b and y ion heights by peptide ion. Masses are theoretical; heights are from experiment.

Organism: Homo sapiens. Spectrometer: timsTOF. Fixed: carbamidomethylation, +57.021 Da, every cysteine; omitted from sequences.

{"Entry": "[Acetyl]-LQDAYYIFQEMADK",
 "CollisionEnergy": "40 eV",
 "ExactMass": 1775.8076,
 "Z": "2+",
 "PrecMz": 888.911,
 "mass": [262.140, 284.160, 333.177, 399.187, 464.217, 470.225, 593.260, 633.288, 721.319, 796.351, 868.387, 909.435, 981.471, 1056.504, 1144.534, 1184.562, 1307.598, 1313.605, 1378.635, 1493.662, 1515.682, 1621.720],
 "intensity": [12, 27, 10, 19, 13, 51, 25, 100, 23, 18, 30, 19, 52, 7, 40, 11, 20, 13, 9, 10, 9, 17],
 "ion": ["y2", "b2", "y3", "b3", "y4", "b4", "y5", "b5", "y6", "b6", "y7", "b7", "y8", "b8", "y9", "b9", "y10", "b10", "y11", "y12", "b12", "y13"]}

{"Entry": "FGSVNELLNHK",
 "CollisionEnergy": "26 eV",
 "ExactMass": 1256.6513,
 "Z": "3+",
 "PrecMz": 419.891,
 "mass": [284.172, 292.129, 398.215, 434.238, 505.241, 511.299, 527.288, 624.383, 867.468],
 "intensity": [76, 96, 34, 91, 49, 100, 94, 55, 35],
 "ion": ["y2", "b3", "y3", "y7(2+)", "b5", "y4", "y9(2+)", "y5", "y7"]}

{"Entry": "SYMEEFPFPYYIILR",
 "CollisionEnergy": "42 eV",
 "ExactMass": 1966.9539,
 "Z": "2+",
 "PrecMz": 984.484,
 "mass": [382.143, 401.287, 511.186, 514.371, 640.228, 677.434, 787.297, 840.498, 884.349, 937.551, 1031.418, 1084.619, 1181.672, 1328.740, 1457.783],
 "intensity": [42, 84, 53, 52, 45, 91, 93, 57, 43, 60, 25, 100, 36, 71, 52],
 "ion": ["b3", "y3", "b4", "y4", "b5", "y5", "b6", "y6", "b7", "y7", "b8", "y8", "y9", "y10", "y11"]}